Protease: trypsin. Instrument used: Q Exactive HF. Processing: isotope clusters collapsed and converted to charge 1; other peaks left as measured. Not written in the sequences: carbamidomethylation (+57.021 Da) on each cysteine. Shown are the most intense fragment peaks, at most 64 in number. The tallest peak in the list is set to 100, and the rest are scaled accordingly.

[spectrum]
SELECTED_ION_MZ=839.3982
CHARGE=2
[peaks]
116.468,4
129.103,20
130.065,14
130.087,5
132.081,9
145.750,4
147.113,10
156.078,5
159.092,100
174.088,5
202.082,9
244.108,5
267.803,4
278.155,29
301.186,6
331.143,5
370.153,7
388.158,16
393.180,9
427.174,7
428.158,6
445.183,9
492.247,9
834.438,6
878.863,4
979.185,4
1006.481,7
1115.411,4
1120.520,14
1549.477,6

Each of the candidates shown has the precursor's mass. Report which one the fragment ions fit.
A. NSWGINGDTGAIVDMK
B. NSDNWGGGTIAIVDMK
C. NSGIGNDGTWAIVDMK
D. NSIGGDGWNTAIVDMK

A
The b and y ions that match come to 10 for A, 5 for B, 5 for C and 5 for D.

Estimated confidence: 0.99
Assigned peaks: 129.103: y1-H2O, 130.087: y1-NH3, 147.113: y1, 159.092: Imm-W, 174.088: a2, 202.082: b2, 244.108: int WG, 278.155: y2, 370.153: b3-H2O, 388.158: b3, 393.180: y3, 427.174: b4-H2O, 428.158: b4-NH3, 445.183: b4, 492.247: y4, 834.438: y8, 1006.481: y10, 1120.520: y11